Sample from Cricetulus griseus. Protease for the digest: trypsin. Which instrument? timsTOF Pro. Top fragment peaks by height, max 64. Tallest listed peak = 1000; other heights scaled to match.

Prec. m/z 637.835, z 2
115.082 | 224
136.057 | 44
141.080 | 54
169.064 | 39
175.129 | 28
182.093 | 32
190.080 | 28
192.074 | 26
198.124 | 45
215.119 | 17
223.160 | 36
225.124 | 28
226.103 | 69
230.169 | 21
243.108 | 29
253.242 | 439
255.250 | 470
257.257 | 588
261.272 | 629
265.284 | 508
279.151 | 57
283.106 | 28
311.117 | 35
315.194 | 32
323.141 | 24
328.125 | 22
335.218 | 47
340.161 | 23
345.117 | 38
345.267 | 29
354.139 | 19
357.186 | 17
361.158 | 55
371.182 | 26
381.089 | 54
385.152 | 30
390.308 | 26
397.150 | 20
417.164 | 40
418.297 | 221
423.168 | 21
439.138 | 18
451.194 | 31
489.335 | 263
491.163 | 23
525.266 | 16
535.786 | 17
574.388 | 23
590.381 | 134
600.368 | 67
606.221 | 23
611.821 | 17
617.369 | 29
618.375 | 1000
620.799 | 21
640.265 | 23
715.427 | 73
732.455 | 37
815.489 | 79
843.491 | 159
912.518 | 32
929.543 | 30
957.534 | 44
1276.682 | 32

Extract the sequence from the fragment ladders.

Charge 2+ and m/z 637.835 put the neutral mass of the precursor at 1273.655 Da.

b series (read from the N-terminus; start 1.007, a proton):
b1 418.297: +417.290 = L/I with the terminal +304.21
b2 489.335: +71.038 = A
b3 618.375: +129.040 = E
b4 715.427: +97.052 = P
b5 843.491: +128.064 = Q
b6 957.534: +114.043 = N
(MH+ - H2O) less the final b ion: 299.12 = a gap, left open

Together the steps give [+304.2071]-LAEPQN[299.12], with each open stretch written as its mass. Mass does not tell L from I, so L stands for either.

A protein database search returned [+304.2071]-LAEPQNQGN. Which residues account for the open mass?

299.12 = QGN (calculated 299.123)
Calculated mass 1273.659 Da; observed 1273.655 Da.

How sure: 99%
Ion assignments: [(190.08, "y2 +GN"), (418.30, "b1 +[+304.2071]-L"), (489.34, "b2 +A"), (618.38, "b3 +E"), (715.43, "b4 +P"), (843.49, "b5 +Q"), (957.53, "b6 +N"), (640.27, "y6-NH3"), (600.37, "b3-H2O"), (390.31, "a1"), (590.38, "a3"), (815.49, "a5"), (340.16, "internal PQN")]